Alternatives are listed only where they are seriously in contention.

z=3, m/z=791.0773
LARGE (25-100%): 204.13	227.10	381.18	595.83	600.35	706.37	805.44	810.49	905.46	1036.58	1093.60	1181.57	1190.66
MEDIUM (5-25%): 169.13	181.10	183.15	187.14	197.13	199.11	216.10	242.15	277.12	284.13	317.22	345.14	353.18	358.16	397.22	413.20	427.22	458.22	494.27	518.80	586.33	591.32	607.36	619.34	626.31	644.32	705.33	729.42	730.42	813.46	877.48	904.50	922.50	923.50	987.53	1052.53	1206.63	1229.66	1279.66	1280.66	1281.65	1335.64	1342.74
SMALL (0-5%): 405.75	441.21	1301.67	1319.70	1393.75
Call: KSNLMMSLFEPGPEPLPWLGK (confidence 99%)
Precursor error: -0.6 ppm
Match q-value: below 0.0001
Residues the ladder does not order: K1-L8, P13-E14, P15-L16, P17-W18, G20-K21
Ions assigned:
- 204.13: y(2)
- 317.22: y(3)
- 600.35: y(5)
- 810.49: y(7)
- 405.75: y(7)^2+
- 1036.58: y(9)
- 518.80: y(9)^2+
- 1093.60: y(10)
- 1190.66: y(11)
- 595.83: y(11)^2+
- 1319.70: y(12)
- 905.46: b(8)
- 1052.53: b(9)
- 1181.57: b(10)
- 1335.64: b(12)
- 922.50: y(8)-NH3
- 199.11: b(2)-NH3
- 227.10: int EP
- 277.12: int FE
- 381.18: int EPGP
- 397.22: int LPW
- 494.27: int PLPW
- 591.32: int PGPEPL
- 607.36: int PLPWL
- 923.50: y(8)-NH3 M+1

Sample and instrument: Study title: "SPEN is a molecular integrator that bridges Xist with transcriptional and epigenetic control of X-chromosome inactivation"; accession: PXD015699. This one is from Mus musculus. Sample details: material: nuclear extract; extract: GFP-trap immunoprecipitate. Digestion was done with trypsin. How were the spectra acquired? On Q Exactive HF-X, using HCD.